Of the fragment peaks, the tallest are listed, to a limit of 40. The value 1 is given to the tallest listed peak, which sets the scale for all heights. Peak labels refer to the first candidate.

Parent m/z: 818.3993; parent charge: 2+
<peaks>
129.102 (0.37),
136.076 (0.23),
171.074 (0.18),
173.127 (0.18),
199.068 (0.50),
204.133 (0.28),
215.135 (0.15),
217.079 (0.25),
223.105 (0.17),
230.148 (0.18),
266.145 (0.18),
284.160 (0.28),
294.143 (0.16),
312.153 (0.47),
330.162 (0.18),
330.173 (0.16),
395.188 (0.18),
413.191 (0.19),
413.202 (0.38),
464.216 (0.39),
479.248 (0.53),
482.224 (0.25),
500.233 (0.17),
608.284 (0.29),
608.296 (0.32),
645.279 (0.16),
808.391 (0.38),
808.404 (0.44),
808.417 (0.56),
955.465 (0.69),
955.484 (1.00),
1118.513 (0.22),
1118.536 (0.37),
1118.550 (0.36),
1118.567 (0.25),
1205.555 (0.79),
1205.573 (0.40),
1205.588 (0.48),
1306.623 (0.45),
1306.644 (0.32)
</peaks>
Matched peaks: Y immonium 136.076 | b2-H2O 199.068 | y2 204.133 | int. LT 215.135 | b2 217.079 | int. TK 230.148 | b3-H2O 312.153 | b3 330.162 | b4-H2O 413.202 | y5 479.248 | b5-H2O 500.233 | y6 608.284 | y12-NH3 2+ 645.279 | y8 808.404 | y9 955.465 | y10 1118.536 | y11 1205.573 | y12 1306.623
Proposed sequence: ESLTSYFSIESSTKG
Certainty: 0.99
Other candidates: none in contention
Mods: none
Chemical formula: C71H110N16O28
Calculated mass: 1634.7675 Da
Precursor mass error: +10.1 ppm
Share of listed intensity explained: 45%
Organism: Homo sapiens
Order not fixed by the main ion series: E1-S2, S8-I9, S11-T13, K14-G15

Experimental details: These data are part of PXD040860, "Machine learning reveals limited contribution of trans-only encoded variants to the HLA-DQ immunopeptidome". Species sampled: Homo sapiens. The sample: run type: fraction series; strain: IHW09061; material: HLA-homozygous B lymphoblastoid cells; medium: RPMI with 15% fetal bovine serum and sodium pyruvate; extract: HLA-DQ-bound peptides (SPVL3 antibody affinity eluate); fraction: RP-HPLC fraction 22. The analysis was done without digesting the sample with a protease. Acquisition was done on TripleTOF 5600.